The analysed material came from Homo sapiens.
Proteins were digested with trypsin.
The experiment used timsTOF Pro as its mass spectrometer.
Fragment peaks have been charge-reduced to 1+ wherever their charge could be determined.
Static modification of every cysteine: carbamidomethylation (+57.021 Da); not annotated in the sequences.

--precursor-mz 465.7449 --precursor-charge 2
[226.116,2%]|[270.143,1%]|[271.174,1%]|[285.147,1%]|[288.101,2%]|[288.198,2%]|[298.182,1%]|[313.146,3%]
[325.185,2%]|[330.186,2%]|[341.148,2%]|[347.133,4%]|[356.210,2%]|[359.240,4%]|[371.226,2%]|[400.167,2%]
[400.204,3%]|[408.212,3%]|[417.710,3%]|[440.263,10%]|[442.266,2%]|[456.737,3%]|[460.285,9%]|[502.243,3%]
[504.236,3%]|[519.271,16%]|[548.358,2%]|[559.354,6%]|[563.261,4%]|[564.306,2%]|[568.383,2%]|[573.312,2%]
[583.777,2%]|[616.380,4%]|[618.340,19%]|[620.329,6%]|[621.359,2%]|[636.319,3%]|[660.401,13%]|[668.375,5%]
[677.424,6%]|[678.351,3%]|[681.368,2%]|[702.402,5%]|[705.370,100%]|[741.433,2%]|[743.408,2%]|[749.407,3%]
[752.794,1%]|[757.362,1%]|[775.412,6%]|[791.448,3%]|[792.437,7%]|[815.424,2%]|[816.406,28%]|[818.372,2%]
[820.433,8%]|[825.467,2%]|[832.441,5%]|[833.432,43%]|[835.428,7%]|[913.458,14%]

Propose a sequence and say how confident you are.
{"PQSVCALR": "99%"}

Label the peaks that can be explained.
288.198 [y2]; 359.240 [y3]; 519.271 [y4]; 618.340 [y5]; 705.370 [y6]; 833.432 [y7]; 226.116 [b2]; 313.146 [b3]; 271.174 [y2-NH3]; 502.243 [y4-NH3]; 815.424 [y7-H2O]; 816.406 [y7-NH3]; 408.212 [y7-H2O++]; 456.737 [precursor-H2O++]

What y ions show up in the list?
y2, y3, y4, y5, y6 and y7.